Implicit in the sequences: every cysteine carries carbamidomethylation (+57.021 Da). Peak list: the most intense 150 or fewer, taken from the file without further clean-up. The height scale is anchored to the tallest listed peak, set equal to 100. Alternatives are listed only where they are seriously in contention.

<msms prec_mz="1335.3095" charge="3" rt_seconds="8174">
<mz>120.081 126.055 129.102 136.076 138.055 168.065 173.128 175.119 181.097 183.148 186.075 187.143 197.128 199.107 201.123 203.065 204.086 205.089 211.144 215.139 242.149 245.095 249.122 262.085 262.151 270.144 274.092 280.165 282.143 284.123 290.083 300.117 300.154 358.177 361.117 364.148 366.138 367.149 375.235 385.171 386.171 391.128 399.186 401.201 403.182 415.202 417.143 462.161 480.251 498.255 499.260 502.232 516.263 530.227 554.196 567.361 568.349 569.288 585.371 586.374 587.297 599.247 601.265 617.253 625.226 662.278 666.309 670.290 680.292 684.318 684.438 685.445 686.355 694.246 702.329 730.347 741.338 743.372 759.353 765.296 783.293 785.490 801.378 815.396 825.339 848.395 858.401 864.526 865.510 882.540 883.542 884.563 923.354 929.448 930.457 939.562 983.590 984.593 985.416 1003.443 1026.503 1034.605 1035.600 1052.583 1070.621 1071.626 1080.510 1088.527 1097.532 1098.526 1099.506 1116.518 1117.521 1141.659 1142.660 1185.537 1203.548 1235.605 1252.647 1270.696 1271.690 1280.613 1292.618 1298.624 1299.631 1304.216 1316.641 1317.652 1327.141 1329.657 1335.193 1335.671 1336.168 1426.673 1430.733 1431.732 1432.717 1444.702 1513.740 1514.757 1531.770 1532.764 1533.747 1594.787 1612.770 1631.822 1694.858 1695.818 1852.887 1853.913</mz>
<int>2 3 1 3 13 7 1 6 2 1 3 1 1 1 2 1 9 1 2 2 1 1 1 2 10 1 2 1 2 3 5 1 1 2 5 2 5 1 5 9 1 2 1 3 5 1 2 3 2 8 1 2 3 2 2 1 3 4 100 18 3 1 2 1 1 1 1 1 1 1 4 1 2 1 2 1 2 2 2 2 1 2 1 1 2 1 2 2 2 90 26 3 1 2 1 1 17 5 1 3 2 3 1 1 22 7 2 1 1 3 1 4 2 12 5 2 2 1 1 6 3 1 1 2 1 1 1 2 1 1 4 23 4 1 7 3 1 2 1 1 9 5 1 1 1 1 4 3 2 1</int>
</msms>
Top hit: DSVTLADGPM[Oxidation]LSLQSVTFDSAGTYTCEASTPTVPLLSR
Confidence: very high, 99%
Modifications: oxidation on M10
Chemical formula: C171H275N43O63S2
Matched intensity: 76%
Backbone bonds with an ion: 26 of 37
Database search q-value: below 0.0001
Source protein: Basal cell adhesion molecule (Bcam, Q9R069)
Position in protein: 393-430
Organism: Mus musculus
Precursor neutral mass: 4002.907 Da
Residues the ladder does not order: D1-S2, V3-T4, P9-M10, S15-A21, G22-T23, P34-L35
Identified fragments: 175.119 y1, 262.151 y2, 375.235 y3, 585.371 y5, 684.438 y6, 785.490 y7, 882.540 y8, 983.590 y9, 1070.621 y10, 1141.659 y11, 1270.696 y12, 1430.733 y13, 1531.770 y14, 1694.858 y15, 1852.887 y17, 1280.613 y24^2, 203.065 b2, 403.182 b4, 516.263 b5, 587.297 b6, 702.329 b7, 759.353 b8, 1003.443 b10, 1116.518 b11, 1203.548 b12, 1316.641 b13, 1444.702 b14, 567.361 y5-H2O, 568.349 y5-NH3, 864.526 y8-H2O, 865.510 y8-NH3, 284.123 b3-H2O, 385.171 b4-H2O, 498.255 b5-H2O, 569.288 b6-H2O, 684.318 b7-H2O, 741.338 b8-H2O, 985.416 b10-H2O, 1098.526 b11-H2O, 1185.537 b12-H2O, 1252.647 b13-CH4SO, 1298.624 b13-H2O, 1426.673 b14-H2O, 1513.740 b15-H2O, 1612.770 b16-H2O, 1088.527 a11, 173.128 int(VT-CO), 181.097 int(TP-H2O), 183.148 int(PL-CO), 187.143 int(TL-CO), 197.128 int(VP), 199.107 int(TP), 201.123 int(VT), 211.144 int(PL), 215.139 int(TL), 242.149 int(LQ), 245.095 int(PM[Oxidation]), 249.122 int(TF), 262.085 int(TC), 300.154 int(LAD), 358.177 int(PM[Oxidation]L), 361.117 int(CEA), 364.148 int(TFD), 391.128 int(TCE), 401.201 int(TLAD), 415.202 int(GPM[Oxidation]L), 417.143 int(DGPM[Oxidation]), 686.355 int(PM[Oxidation]LSLQ), 120.081 immonium F, 136.076 immonium Y, 386.171 b4-H2O 13C, 499.260 b5-H2O 13C, 586.374 y5 13C, 685.445 y6 13C, 883.542 y8 13C, 984.593 y9 13C, 1071.626 y10 13C, 1117.521 b11 13C, 1142.660 y11 13C, 1271.690 y12 13C, 1299.631 b13-H2O 13C, 1317.652 b13 13C, 1431.732 y13 13C, 1532.764 y14 13C

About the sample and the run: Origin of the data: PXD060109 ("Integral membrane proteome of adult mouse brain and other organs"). The sample was prepared from Mus musculus. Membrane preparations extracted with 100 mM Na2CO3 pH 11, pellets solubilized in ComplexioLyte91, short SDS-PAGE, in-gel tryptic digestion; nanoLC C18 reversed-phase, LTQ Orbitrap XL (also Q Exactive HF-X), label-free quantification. Experimental condition: genotype: wild type; material: lung; extract: integral membrane fraction (carbonate-extracted); time: adult. Proteolytic enzyme: trypsin.